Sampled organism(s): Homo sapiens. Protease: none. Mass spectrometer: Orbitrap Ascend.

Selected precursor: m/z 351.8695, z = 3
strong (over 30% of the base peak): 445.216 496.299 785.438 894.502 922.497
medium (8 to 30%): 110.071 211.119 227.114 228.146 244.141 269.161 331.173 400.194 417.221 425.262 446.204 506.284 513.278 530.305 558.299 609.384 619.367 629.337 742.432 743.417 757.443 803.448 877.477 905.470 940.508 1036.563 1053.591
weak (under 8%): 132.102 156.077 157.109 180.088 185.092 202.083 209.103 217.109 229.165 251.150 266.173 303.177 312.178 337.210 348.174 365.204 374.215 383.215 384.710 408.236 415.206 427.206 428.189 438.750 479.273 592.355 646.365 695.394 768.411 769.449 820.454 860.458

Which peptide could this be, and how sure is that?
1. SRSNIARHL 99%

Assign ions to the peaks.
| m/z | ion |
|---|---|
| 110.07 | imm H |
| 132.10 | y1+ |
| 202.08 | SN internal |
| 227.11 | b2-NH3+ |
| 228.15 | AR internal |
| 244.14 | b2+ |
| 251.15 | y2-H2O+ |
| 269.16 | y2+ |
| 303.18 | a3+ |
| 331.17 | b3+ |
| 365.20 | ARH internal |
| 384.71 | b7-NH3++ |
| 408.24 | y3-NH3+ |
| 417.22 | a4+ |
| 425.26 | y3+ |
| 427.21 | b4-H2O+ |
| 428.19 | b4-NH3+ |
| 445.22 | b4+ |
| 479.27 | y4-NH3+ |
| 496.30 | y4+ |
| 530.31 | a5+ |
| 558.30 | b5+ |
| 592.36 | y5-NH3+ |
| 609.38 | y5+ |
| 629.34 | b6+ |
| 757.44 | a7+ |
| 768.41 | b7-NH3+ |
| 785.44 | b7+ |
| 894.50 | a8+ |
| 905.47 | b8-NH3+ |
| 922.50 | b8+ |
| 1053.59 | p+ |

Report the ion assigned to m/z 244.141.
That peak, m/z 244.141, is b2+: the first 2 residues (SR), charge 1+.

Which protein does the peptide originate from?
Immunoglobulin superfamily member 6 (IGSF6, O95976), residues 5 to 13.

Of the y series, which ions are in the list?
y1, y2, y3, y4 and y5.